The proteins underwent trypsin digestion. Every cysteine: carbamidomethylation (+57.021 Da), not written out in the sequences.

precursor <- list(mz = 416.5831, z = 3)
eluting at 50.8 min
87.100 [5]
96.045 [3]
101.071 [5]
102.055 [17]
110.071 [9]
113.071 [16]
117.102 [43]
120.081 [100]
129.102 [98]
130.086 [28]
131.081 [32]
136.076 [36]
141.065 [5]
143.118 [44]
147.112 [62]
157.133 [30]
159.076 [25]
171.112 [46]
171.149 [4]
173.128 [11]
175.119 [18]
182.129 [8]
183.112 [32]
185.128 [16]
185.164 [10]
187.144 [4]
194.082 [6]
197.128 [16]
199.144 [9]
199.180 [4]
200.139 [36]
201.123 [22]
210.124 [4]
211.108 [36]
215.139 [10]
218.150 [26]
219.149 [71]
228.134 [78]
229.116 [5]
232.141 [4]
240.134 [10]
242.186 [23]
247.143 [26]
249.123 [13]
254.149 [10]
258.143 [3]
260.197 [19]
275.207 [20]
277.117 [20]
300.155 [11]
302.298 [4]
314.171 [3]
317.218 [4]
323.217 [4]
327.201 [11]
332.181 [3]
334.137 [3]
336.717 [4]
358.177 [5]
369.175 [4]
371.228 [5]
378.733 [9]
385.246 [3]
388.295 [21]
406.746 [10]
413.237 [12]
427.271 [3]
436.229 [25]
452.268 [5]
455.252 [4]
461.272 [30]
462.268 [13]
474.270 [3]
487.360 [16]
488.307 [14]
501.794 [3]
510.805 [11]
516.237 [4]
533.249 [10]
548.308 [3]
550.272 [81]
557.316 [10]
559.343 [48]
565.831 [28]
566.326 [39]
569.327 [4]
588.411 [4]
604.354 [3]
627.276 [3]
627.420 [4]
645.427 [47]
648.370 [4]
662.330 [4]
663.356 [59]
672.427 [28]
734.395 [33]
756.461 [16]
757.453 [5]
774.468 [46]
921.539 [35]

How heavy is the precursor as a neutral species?
Using (m/z − 1.00728) × 3, the mass is 1246.727 Da.

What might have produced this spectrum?
VQVFEGTVLKK (99%)

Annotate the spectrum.
| m/z | ion |
|---|---|
| 101.07 | imm Q |
| 102.06 | imm E |
| 120.08 | imm F |
| 129.10 | y1-H2O |
| 130.09 | y1-NH3 |
| 147.11 | y1 |
| 200.14 | a2 |
| 210.12 | b2-H2O |
| 211.11 | b2-NH3 |
| 228.13 | b2 |
| 240.13 | internal GTV-H2O |
| 258.14 | internal GTV |
| 275.21 | y2 |
| 323.22 | y6(2+) |
| 327.20 | b3 |
| 334.14 | internal FEG |
| 371.23 | internal GTVL |
| 378.73 | y7-H2O(2+) |
| 388.30 | y3 |
| 452.27 | y8-H2O(2+) |
| 461.27 | y8(2+) |
| 474.27 | b4 |
| 487.36 | y4 |
| 510.81 | y9(2+) |
| 565.83 | y10-H2O(2+) |
| 566.33 | y10-NH3(2+) |
| 588.41 | y5 |
| 627.42 | y6-H2O |
| 645.43 | y6 |
| 756.46 | y7-H2O |
| 774.47 | y7 |
| 921.54 | y8 |

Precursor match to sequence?
Expected m/z 416.5835; deviation -0.8 ppm.